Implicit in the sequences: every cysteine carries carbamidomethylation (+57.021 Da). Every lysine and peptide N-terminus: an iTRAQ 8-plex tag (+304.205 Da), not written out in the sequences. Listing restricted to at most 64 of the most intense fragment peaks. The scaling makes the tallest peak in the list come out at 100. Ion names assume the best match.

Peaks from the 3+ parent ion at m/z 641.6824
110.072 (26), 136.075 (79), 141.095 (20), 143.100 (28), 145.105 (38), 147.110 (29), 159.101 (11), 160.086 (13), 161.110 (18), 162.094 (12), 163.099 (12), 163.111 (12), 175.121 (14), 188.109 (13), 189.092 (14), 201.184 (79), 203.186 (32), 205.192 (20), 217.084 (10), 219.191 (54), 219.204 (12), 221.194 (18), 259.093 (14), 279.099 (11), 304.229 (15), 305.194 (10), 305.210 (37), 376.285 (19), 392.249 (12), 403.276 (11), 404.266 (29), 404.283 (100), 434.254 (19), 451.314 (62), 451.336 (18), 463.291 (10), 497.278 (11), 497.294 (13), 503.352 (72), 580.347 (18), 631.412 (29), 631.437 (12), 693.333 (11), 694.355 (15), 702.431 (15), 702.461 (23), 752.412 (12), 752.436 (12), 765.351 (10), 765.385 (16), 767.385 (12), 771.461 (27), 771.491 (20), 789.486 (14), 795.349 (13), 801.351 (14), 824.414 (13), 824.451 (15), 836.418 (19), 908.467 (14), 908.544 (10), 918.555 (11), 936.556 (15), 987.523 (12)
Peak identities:
451.31 y1
824.41 y4
404.28 b1
503.35 b2
631.41 b3
702.43 b4
789.49 b5
936.56 b6
771.46 b5-H2O
376.29 a1
136.08 immonium Y
Possible peptides:
1. VVQASFYDEEK, probability 99%
Elemental formula: C73[13C]14H135N19[15N]2O27
Theoretical neutral mass: 1922.0247 Da
Precursor error: +0.4 ppm
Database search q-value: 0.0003

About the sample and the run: The sample analysed here came from Arachis hypogaea. Experimental condition: run type: fraction series; material: shell; extract: high-pH reversed-phase peptide fraction; itraq channels: mixed treatment conditions. Digestion: trypsin. The measurements were made on TripleTOF 5600.